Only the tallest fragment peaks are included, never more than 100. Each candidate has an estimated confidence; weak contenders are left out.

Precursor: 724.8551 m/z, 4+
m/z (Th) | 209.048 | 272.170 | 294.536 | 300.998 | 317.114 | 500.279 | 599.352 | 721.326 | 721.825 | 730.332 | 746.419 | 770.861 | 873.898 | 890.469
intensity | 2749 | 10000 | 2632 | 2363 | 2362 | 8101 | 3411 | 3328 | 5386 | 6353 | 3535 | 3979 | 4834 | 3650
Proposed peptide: (-17.03)-QFHTFSNDRELTVMGLFGSFVVEPR, high, 90%
PTMs: cyclisation to pyroglutamate on the N-terminus; Calculated mass: 2895.4014 Da; Error: -3.5 ppm; Intensity explained: 84%; Bonds covered: 7 of 24; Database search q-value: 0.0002; Protein match: Plastocyanin-like domain-containing protein (NITMOv2_3660, A0A0K2GHG0); Protein positions: 279-303; Measured neutral mass: 2895.391 Da; Order not fixed by the main ion series: Q1-T12, V13-G15, L16-F17, G18-S19, V22-E23, P24-R25
Peak assignments: 272.170: y2+; 500.279: y4+; 599.352: y5+; 721.326: b12-H2O++; 721.825: b12-NH3++; 730.332: b12++; 746.419: y6+; 770.861: b13-H2O++; 873.898: b15++; 890.469: y8+

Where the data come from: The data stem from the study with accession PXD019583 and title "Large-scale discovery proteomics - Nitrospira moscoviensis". The sample under study is from Nitrospira moscoviensis. Conditions of this sample: run type: fraction series; strain: M-1; genome: NZ_CP011801.1; material: cells; medium: NOB mineral salts medium with nitrite; setting: membrane bioreactor, steady state; extract: soluble protein fraction, high pH reversed-phase fractionated; fraction: high pH fraction 2. Proteolysis: trypsin. Data were collected on Q Exactive.